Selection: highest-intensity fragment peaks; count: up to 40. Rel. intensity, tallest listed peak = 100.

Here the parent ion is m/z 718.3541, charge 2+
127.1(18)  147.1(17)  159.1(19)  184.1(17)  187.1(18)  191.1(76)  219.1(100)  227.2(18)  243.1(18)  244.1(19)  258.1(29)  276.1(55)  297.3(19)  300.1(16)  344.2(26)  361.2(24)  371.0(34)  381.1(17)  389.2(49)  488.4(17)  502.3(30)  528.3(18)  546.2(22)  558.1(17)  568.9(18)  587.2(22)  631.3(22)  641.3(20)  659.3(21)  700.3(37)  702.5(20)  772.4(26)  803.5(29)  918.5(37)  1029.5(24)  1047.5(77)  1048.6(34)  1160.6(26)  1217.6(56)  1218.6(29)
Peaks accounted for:
147.1: y1
191.1: a2
219.1: b2
258.1: b3-H2O
276.1: b3 or y2
361.2: a4
389.2: y3 or b4
502.3: y4
631.3: y5
702.5: y6
803.5: y7
918.5: y8
1029.5: y9-H2O or b10-H2O
1047.5: y9
1048.6: y9 isotope
1160.6: y10
1217.6: y11
1218.6: y11 isotope
Possible identities:
1. M[Oxidation]AGIEDTAELLEK | 99%
Elemental formula: C60H102N14O24S
Calculated mass: 1434.6912 Da
Intensity explained: 62%
Cleavages seen: 9 of 12
Protein match: Phosphoenolpyruvate carboxylase (A0A3Q7FX71)
Observed mass: 1434.694 Da
Order not fixed by the main ion series: M1-A2, L10-E12

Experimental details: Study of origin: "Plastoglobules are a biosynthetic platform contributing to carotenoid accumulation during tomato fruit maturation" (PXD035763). Species sampled: Solanum lycopersicum. Plastoglobules were isolated from chloroplasts of mature green tomato fruit and chromoplasts of ripe red fruit. Their proteomes were compared to test whether chromoplast plastoglobules act as a carotenoid biosynthesis platform. Two independent biological replicates were analysed per plastid type. Recorded for this sample: strain: Micro-Tom; material: fruit plastoglobules. Digest: trypsin. Run on Orbitrap Exploris 480. The fragment scans are low resolution (about ±0.5 m/z).